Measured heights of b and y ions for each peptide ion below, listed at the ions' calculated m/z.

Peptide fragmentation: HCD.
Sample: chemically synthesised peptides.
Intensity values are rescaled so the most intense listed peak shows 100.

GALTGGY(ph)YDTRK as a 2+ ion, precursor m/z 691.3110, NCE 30
[129.066, 4] [b2],
[147.113, 3] [y1],
[242.150, 32] [b3],
[303.214, 3] [y2],
[343.198, 21] [b4],
[400.219, 2] [b5],
[404.262, 35] [y3],
[463.194, 2] [y6++],
[491.705, 13] [y7++],
[519.289, 8] [y4],
[520.216, 38] [y8++],
[570.740, 100] [y9++],
[627.282, 28] [y10++],
[662.800, 4] [y11++],
[925.382, 8] [y6],
[978.360, 1] [b9],
[982.403, 30] [y7],
[1039.424, 94] [y8],
[1140.472, 62] [y9],
[1235.509, 2] [b11],
[1253.556, 5] [y10]

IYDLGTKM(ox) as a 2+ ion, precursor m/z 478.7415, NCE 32
[166.053, 27] [y1],
[277.155, 25] [b2],
[294.148, 47] [y2],
[392.182, 42] [b3],
[395.196, 18] [y3],
[452.217, 59] [y4],
[565.301, 48] [y5],
[680.328, 100] [y6],
[843.392, 51] [y7]

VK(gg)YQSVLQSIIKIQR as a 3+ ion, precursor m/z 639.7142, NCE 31
[175.119, 5] [y1],
[272.682, 1] [y4++],
[303.178, 4] [y2],
[329.224, 3] [y5++],
[342.214, 14] [b2],
[360.687, 1] [b5++],
[385.766, 1] [y6++],
[410.222, 2] [b6++],
[416.262, 8] [y3],
[429.282, 6] [y7++],
[466.764, 2] [b7++],
[493.311, 5] [y8++],
[505.277, 6] [b3],
[530.793, 1] [b8++],
[544.357, 15] [y4],
[549.853, 10] [y9++],
[574.309, 2] [b9++],
[599.388, 5] [y10++],
[633.336, 3] [b4],
[642.904, 20] [y11++],
[657.441, 23] [y5],
[706.933, 21] [y12++],
[720.367, 6] [b5],
[770.525, 9] [y6],
[788.464, 100] [y13++],
[819.436, 11] [b6],
[857.557, 24] [y7],
[909.533, 12] [y14++],
[932.520, 6] [b7],
[985.615, 15] [y8],
[1098.699, 8] [y9],
[1147.611, 2] [b9],
[1197.768, 2] [y10],
[1284.800, 4] [y11]

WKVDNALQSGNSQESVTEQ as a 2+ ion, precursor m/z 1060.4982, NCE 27
[147.076, 100] [y1],
[276.119, 33] [y2],
[315.182, 21] [b2],
[377.167, 88] [y3],
[414.250, 14] [b3],
[476.235, 18] [y4],
[529.277, 14] [b4],
[563.267, 19] [y5],
[643.320, 8] [b5],
[650.818, 3] [b12++],
[692.310, 9] [y6],
[714.847, 4] [b13++],
[779.368, 13] [b14++],
[820.368, 7] [y7],
[822.884, 15] [b15++],
[827.441, 46] [b7],
[872.418, 13] [b16++],
[907.400, 6] [y8],
[922.942, 16] [b17++],
[955.500, 61] [b8],
[987.464, 19] [b18++],
[1021.443, 2] [y9],
[1042.532, 24] [b9],
[1078.465, 6] [y10],
[1099.553, 8] [b10],
[1165.497, 15] [y11],
[1213.596, 19] [b11],
[1293.555, 13] [y12],
[1300.628, 10] [b12],
[1406.639, 4] [y13],
[1428.687, 17] [b13],
[1477.677, 1] [y14],
[1557.729, 27] [b14],
[1591.719, 1] [y15],
[1644.761, 14] [b15],
[1743.830, 44] [b16],
[1844.877, 12] [b17],
[1973.920, 4] [b18]

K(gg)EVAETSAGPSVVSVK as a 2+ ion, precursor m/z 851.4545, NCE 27
[246.181, 8] [y2],
[333.213, 37] [y3],
[372.188, 37] [b2],
[432.282, 22] [y4],
[471.256, 87] [b3],
[542.293, 23] [b4],
[671.336, 29] [b5],
[715.435, 21] [y7],
[772.456, 44] [y8],
[843.493, 32] [y9],
[930.525, 42] [y10],
[987.474, 15] [b9],
[1031.573, 77] [y11],
[1160.616, 49] [y12],
[1231.653, 100] [y13],
[1330.721, 75] [y14],
[1369.696, 10] [b13],
[1459.764, 12] [y15]